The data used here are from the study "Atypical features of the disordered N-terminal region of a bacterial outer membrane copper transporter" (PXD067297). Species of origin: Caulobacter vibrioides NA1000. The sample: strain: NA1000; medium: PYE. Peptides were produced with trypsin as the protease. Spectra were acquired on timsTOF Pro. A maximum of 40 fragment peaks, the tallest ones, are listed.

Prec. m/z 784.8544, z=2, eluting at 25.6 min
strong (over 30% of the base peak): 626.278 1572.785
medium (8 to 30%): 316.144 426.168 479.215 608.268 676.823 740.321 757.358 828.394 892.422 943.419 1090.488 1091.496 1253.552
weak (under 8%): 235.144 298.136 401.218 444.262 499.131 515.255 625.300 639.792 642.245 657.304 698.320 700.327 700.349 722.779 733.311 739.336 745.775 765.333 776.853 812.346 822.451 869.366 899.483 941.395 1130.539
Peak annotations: 401.218: y3 +PQ(deam)R, 515.255: y4 +N, 757.358: y7 +GAN, 828.394: y8 +A, 943.419: y9 +D, 1090.488: y10 +F, 1253.552: y11 +Y, 479.215: b4, 626.278: b5 +F, 812.346: b7 +DA, 869.366: b8 +G, 298.136: b3-H2O, 608.268: b5-H2O, 426.168: internal YFD
Proposed peptide: DTVYFDAGANNPQ(deam)R 0.95
PTMs: deamidation on Q13
Formula: C67H97N19O25
Precursor error: +2.5 ppm
Matched intensity: 43%
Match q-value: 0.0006
Protein match: TonB-dependent receptor (CCNA_02048, A0A0H3C9P0)
Order not fixed by the main ion series: D1-V3, A9-N10, P12-R14